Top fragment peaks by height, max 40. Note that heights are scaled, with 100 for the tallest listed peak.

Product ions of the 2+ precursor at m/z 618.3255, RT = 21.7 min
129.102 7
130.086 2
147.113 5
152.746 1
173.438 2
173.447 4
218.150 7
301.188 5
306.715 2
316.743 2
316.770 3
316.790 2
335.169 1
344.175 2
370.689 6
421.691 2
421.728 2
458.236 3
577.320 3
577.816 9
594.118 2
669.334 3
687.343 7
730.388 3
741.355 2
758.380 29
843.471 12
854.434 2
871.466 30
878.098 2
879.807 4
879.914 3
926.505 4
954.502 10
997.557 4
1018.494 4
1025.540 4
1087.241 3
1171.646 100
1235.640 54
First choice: RTAEQTALM[+15.9949]AK (confidence 99%)
Modified residues: oxidation on M9
Formula: C50H90N16O18S
Calculated mass: 1234.6340 Da
Precursor error: +2.0 ppm
Intensity explained: 56%
Protein: 3'-5' exoribonuclease HELZ2 (HELZ2, Q9BYK8)
Residues: 554-564
Organism: Homo sapiens
Precursor neutral mass: 1234.636 Da
Order not fixed by the main ion series: R1-E4, Q5-T6
Fragment ions:
129.102,y1-H2O
130.086,y1-NH3
147.113,y1
218.150,y2
301.188,y3-CH4SO
335.169,b6-H2O(2+)
344.175,b6(2+)
370.689,b7-H2O(2+)
458.236,b4
669.334,b6-H2O
687.343,b6
730.388,a7
741.355,b7-NH3
758.380,b7
843.471,a8
854.434,b8-NH3
871.466,b8
954.502,b9-CH4SO
1018.494,b9
1025.540,b10-CH4SO
1235.640,parent

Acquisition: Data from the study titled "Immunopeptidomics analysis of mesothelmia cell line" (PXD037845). Source organism: Homo sapiens. HLA class I immunopeptidome of a patient-derived epithelioid mesothelioma cell line, explored to find candidate tumor antigens (cancer testis antigens, endogenous retrovirus-derived and modified peptides) for vaccines. HLA-I peptides were immunoprecipitated from one cell line and fractionated into 10 pooled RP-HPLC fractions, each analysed by LC-MS/MS. Cryomilled cells lysed in IGEPAL buffer; HLA-I complexes captured with W6/32 antibody, eluted with 10% acetic acid, RP-HPLC fractionated into 48 fractions concatenated to 10; nanoLC C18 Orbitrap Fusion DDA, HCD, no enzyme. No protease digestion was performed before the peptides were measured. The data come from Orbitrap Fusion.